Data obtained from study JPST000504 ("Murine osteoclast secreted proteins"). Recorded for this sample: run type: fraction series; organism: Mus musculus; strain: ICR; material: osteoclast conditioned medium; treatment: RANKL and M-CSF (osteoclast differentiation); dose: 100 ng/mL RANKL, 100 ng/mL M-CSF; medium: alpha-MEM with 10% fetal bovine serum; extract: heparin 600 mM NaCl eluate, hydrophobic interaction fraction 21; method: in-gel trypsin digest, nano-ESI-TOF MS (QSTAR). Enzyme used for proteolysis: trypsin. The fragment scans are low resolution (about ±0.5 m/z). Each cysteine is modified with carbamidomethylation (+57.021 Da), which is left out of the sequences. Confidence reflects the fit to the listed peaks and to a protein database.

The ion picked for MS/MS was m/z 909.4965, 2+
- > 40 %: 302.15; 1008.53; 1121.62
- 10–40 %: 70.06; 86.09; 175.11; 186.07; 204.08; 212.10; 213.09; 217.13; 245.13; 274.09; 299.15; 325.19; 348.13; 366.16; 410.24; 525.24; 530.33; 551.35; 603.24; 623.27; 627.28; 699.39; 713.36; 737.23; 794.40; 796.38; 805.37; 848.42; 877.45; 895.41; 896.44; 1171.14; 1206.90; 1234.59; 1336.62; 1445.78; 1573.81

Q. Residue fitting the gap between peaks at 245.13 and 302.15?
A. Taking the difference yields 57.02, in agreement with glycine (G), residue mass 57.02.

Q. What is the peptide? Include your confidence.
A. MLGAPNLLLTGTQLYGR [0.99]

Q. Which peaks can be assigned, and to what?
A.
- y1, 175.11
- y7, 794.40
- y8, 895.41
- y9, 1008.53
- y10, 1121.62
- y11, 1234.59
- y13, 1445.78
- y15, 1573.81
- b2, 245.13
- b3, 302.15
- y8-H2O, 877.45
- a2, 217.13
- a3, 274.09
- imm. P, 70.06
- imm. L/I, 86.09